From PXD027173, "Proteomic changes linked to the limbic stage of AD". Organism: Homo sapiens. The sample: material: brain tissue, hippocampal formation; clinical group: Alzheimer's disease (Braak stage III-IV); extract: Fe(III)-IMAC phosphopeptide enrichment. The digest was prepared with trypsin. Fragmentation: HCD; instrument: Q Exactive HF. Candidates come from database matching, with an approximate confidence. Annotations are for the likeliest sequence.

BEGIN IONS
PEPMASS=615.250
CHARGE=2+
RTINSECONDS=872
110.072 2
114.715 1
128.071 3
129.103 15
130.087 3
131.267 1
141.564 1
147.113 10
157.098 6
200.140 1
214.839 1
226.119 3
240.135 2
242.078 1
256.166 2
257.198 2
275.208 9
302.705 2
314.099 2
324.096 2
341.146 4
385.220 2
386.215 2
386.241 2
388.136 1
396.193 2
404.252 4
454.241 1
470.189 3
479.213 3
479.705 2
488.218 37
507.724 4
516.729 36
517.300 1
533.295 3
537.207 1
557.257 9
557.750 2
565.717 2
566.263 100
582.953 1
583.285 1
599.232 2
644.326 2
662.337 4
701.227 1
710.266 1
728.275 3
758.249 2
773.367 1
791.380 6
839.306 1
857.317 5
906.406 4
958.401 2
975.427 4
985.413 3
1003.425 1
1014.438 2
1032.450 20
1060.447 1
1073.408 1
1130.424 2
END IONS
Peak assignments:
147.113 → y1+
275.208 → y2+
404.252 → y3+
533.295 → y4+
662.337 → y5+
791.380 → y6+
396.193 → y6++
906.406 → y7+
1073.408 → y8+
537.207 → y8++
1130.424 → y9+
565.717 → y9++
157.098 → b2+
324.096 → b3+
130.087 → y1-NH3+
257.198 → y2-H2O+
386.241 → y3-H2O+
644.326 → y5-H2O+
773.367 → y6-H2O+
975.427 → y8-H3PO4+
488.218 → y8-H3PO4++
1032.450 → y9-H3PO4+
516.729 → y9-H3PO4++
226.119 → b3-H3PO4+
341.146 → b4-H3PO4+
470.189 → b5-H3PO4+
599.232 → b6-H3PO4+
728.275 → b7-H3PO4+
857.317 → b8-H3PO4+
985.413 → b9-H3PO4+
129.103 → a2+
566.263 → parent-H3PO4++
388.136 → int. EEE
Best candidate: VGS[Phospho]DEEEEKK 99%
Modified residues: phosphorylation on S3
Theoretical neutral mass: 1228.4860 Da
Backbone bonds with an ion: 9 of 9
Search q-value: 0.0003
Observed mass: 1228.485 Da
Termini: one end was not made by the enzyme